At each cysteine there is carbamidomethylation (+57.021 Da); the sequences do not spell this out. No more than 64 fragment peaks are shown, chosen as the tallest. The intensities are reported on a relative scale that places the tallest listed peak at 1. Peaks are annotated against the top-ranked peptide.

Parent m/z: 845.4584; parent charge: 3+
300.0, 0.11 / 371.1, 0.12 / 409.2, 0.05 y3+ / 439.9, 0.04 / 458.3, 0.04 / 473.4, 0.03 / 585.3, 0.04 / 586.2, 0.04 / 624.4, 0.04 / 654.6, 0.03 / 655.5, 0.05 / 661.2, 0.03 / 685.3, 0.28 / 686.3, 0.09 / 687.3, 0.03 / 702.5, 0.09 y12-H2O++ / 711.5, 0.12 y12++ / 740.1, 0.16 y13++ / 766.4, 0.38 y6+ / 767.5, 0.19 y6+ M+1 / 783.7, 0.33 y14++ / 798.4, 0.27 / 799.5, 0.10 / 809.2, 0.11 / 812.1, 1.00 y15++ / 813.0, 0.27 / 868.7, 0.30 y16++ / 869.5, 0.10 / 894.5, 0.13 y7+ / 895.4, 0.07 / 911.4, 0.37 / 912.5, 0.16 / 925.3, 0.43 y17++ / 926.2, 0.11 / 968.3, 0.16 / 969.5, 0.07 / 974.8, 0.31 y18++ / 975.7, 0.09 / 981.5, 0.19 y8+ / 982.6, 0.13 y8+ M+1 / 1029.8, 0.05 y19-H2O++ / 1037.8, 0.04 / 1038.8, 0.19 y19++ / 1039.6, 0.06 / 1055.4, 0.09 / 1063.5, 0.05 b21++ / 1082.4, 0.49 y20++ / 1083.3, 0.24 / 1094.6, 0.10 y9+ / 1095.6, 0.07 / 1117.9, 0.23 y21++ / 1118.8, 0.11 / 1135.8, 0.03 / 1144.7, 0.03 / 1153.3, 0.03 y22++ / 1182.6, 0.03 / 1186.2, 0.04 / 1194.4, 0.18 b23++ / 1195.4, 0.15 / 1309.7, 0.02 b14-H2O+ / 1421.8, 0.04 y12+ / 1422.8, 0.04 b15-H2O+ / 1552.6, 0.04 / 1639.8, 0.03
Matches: {"[Carbamyl]-ADAASQVLLGSGLTILSQPLM[Oxidation]YVK": "leaning, 70%"}
Neutral mass: 2533.353 Da

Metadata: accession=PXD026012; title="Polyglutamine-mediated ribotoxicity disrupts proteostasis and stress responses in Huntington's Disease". Species in the dataset: Homo sapiens and Mus musculus. Sample details: method: CID, ion trap MS/MS peak list (MaxQuant). Digestion: trypsin. The fragment scans are low resolution (about ±0.5 m/z).